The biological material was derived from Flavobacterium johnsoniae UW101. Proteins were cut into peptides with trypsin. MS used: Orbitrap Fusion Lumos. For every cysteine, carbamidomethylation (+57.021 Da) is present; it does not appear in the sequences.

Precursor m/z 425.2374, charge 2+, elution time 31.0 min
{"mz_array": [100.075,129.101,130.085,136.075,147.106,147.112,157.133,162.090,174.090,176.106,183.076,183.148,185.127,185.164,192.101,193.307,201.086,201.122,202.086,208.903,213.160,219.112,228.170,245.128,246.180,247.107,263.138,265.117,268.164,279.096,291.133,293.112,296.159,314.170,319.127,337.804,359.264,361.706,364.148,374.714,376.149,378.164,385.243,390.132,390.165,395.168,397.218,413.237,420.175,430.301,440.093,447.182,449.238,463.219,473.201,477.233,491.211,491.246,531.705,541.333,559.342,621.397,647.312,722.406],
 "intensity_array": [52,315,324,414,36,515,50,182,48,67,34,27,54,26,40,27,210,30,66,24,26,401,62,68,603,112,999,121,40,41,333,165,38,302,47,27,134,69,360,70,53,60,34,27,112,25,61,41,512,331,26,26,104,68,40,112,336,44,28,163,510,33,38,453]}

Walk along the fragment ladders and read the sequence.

Precursor at m/z 425.2374 and 2+, hence neutral mass 848.460 Da.

Beginning at water plus a proton (19.018), read the y ions from the C-terminus:
y1 147.112: +128.094 = K
y2 246.180: +99.068 = V
y3 359.264: +113.084 = L/I
y4 430.301: +71.037 = A
y5 559.342: +129.041 = E
y6 722.406: +163.064 = Y
Whole peptide (MH+) minus the last y ion: 127.06 = T with the terminal +26.02

b series, read from the N-terminus, beginning at a proton (1.007):
b? 291.133: +290.126 = a gap that this step does not resolve
b? 420.175: +129.042 = E
b? 491.211: +71.036 = A
Last b ion to MH+ minus water: 340.25 = a gap that this step does not resolve

The peptide (+26)-TYEAIVK is the match, with a theoretical mass of 848.464 Da. Caveat: nothing in these steps tells L from I.

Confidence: 0.90
Peak assignments: a2 263.14, y2 246.18, y1 147.11, b3 420.18, y5 559.34, y6 722.41, immonium Y 136.08, internal YEA 364.15, b4 491.21, b2 291.13, y4 430.30, y1-NH3 130.09, y1-H2O 129.10, internal EAI 314.17, internal EA 201.09, internal YE 293.11, y5-H2O 541.33, y3 359.26, internal YE-CO 265.12, internal YEAI 477.23, y6++ 361.71, a4 463.22, y2-H2O 228.17, internal AI 185.13, a1 100.08, internal AI-CO 157.13, internal EAIV 413.24, b4-H2O 473.20, internal EAI-H2O 296.16, internal EA-H2O 183.08, internal IV-CO 185.16, internal IV 213.16